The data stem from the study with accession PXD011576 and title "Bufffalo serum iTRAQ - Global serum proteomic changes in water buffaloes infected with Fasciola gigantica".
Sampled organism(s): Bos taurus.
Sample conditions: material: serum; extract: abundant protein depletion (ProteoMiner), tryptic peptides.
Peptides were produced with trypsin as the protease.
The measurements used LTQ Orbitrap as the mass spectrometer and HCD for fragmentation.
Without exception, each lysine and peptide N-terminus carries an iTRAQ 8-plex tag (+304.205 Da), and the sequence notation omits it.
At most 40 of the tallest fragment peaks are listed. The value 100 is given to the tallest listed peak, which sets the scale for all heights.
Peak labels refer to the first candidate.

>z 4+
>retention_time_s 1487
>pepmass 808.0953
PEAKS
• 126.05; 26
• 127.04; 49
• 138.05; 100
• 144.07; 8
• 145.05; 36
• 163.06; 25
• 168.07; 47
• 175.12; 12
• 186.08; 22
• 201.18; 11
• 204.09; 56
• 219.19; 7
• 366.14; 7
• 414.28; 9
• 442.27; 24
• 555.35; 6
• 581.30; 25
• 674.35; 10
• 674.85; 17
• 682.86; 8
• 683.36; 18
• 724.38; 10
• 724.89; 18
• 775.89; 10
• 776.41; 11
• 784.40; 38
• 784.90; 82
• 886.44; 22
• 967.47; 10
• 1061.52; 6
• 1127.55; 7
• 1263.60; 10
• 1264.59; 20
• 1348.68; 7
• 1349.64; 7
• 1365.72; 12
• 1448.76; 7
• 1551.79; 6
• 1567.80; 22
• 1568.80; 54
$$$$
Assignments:
* 175.12 = y1 +R
* 581.30 = y5
* 442.27 = b1 +H
* 555.35 = b2 +L
* 414.28 = a1
* 138.05 = HexNAc fragment oxonium
* 144.07 = HexNAc fragment oxonium
* 168.07 = HexNAc-2H2O oxonium
* 186.08 = HexNAc-H2O oxonium
* 204.09 = HexNAc oxonium
* 366.14 = HexHexNAc oxonium
* 682.86 = Y0 2+
* 784.40 = Y1 2+
* 1567.80 = Y1
Peptide: HLN[Glycan:HexNAc2Hex9]DTFSAR
Certainty: 0.90
Other possibilities: -
Modified residues: an N-glycan of composition HexNAc2Hex9 on N3 | Elemental formula: C122[13C]7H209N20[15N]O73 | Monoisotopic mass: 3228.3493 Da | Error: +0.9 ppm | Share of listed intensity explained: 44% | Bonds covered: 4 of 8 | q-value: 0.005 | Neutral mass: 3228.352 Da | Stretches of unproven order: N3-D4, T5-A8